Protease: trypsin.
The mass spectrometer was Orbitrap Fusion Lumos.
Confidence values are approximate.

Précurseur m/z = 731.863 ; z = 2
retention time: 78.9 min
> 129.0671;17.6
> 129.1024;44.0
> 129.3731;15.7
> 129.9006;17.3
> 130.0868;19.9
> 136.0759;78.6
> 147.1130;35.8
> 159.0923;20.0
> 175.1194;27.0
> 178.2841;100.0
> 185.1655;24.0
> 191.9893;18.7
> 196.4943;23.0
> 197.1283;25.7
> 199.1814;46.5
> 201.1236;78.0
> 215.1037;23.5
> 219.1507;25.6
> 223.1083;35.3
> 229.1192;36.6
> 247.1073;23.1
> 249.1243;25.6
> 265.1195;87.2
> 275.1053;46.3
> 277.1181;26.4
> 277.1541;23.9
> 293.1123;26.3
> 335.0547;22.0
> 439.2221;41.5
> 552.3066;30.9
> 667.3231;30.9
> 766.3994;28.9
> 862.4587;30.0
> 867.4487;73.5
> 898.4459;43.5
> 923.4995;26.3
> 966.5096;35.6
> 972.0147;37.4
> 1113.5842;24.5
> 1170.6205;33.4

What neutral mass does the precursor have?
The neutral mass is 1461.711 Da, from (m/z − 1.00728) × 2.

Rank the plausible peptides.
EYGFVTVDLYEK (near certain, 99%)

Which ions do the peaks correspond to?
y1 147.11
y3 439.22
y4 552.31
y5 667.32
y6 766.40
y7 867.45
y8 966.51
y9 1113.58
y10 1170.62
b2 293.11
y1-H2O 129.10
y1-NH3 130.09
b2-H2O 275.11
a2 265.12
int VT 201.12
int VD 215.10
int DL 229.12
int LY 277.15
Imm-Y 136.08

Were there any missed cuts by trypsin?
No missed cleavages.